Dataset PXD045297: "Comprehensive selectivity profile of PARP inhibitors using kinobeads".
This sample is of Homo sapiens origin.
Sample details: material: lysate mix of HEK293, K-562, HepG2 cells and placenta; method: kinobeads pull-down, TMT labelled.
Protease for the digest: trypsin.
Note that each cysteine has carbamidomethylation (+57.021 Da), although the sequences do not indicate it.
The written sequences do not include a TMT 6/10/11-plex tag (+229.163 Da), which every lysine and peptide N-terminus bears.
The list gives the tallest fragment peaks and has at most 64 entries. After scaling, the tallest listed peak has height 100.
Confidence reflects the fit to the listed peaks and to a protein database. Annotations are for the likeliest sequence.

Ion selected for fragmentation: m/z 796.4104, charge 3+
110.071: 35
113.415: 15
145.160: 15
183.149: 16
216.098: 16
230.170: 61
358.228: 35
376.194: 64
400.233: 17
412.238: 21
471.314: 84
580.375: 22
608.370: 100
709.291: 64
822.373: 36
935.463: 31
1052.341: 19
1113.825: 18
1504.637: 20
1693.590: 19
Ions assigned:
* 376.194 = y3+
* 709.291 = y6+
* 822.373 = y7+
* 935.463 = y8+
* 358.228 = b1+
* 471.314 = b2+
* 608.370 = b3+
* 412.238 = b5++
* 580.375 = a3+
* 216.098 = internal-QS
* 110.071 = Imm-H
* 230.170 = cleaved tag
Best candidate: QIHQSVTDTNVILSMDNSR [90%]
Theoretical neutral mass: 2386.2114 Da
Bonds covered: 8 of 18
Neutral mass: 2386.209 Da
Stretches of unproven order: Q4-S5, V6-V11, S14-D16, N17-R19